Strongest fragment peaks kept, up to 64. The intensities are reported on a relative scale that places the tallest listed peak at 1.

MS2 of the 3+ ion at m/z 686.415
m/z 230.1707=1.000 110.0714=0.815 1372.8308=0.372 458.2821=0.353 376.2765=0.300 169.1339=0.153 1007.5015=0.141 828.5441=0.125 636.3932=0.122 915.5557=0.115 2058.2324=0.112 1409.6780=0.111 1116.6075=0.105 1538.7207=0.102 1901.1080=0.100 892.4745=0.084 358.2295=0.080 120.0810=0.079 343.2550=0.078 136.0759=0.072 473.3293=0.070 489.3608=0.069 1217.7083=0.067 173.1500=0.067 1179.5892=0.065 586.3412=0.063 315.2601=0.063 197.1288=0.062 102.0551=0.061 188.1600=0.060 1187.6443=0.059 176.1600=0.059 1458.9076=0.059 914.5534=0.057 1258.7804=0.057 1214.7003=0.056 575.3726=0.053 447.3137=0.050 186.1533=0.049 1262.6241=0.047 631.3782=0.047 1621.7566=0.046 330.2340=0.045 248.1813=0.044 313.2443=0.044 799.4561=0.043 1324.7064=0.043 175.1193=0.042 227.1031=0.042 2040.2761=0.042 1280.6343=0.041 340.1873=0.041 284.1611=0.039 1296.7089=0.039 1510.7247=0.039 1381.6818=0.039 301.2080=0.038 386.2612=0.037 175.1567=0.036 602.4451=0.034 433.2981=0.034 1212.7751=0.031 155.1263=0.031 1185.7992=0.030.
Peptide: [TMT6plex]-QLDTTLK[TMT6plex]YPYK[TMT6plex] - high, 90%
Explained intensity: 27% | Cleavages seen: 5 of 10 | Protein: Guanine nucleotide exchange factor VAV2 (VAV2, P52735) | Location: 758-768 | Measured neutral mass: 2056.223 Da
Peaks accounted for: 230.1707 [whole tag] | 376.2765 [y1] | 636.3932 [y3] | 358.2295 [b1] | 136.0759 [imm(Y)] | 586.3412 [b3] | 1258.7804 [b7] | 330.2340 [a1] | 799.4561 [y4]

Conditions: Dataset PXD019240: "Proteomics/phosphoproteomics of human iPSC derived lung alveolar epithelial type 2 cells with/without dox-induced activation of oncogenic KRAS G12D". Taxonomy: Homo sapiens. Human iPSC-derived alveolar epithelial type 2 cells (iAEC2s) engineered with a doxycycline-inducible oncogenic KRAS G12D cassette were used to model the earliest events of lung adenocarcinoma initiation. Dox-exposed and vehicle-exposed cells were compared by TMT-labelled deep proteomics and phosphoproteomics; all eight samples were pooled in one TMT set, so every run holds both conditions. Experimental condition: strain: iPSC line with NKX2-1 GFP and SFTPC tdTomato reporters; material: iPSC-derived alveolar epithelial type 2 cells; genotype: doxycycline-inducible KRAS G12D in AAVS1; extract: whole proteome; tmt mix: doxycycline vs vehicle. Proteins were subjected to digestion with trypsin. Instrument | Q Exactive HF-X. Fragment m/z values are singly charged equivalents where a charge could be assigned, and as recorded otherwise.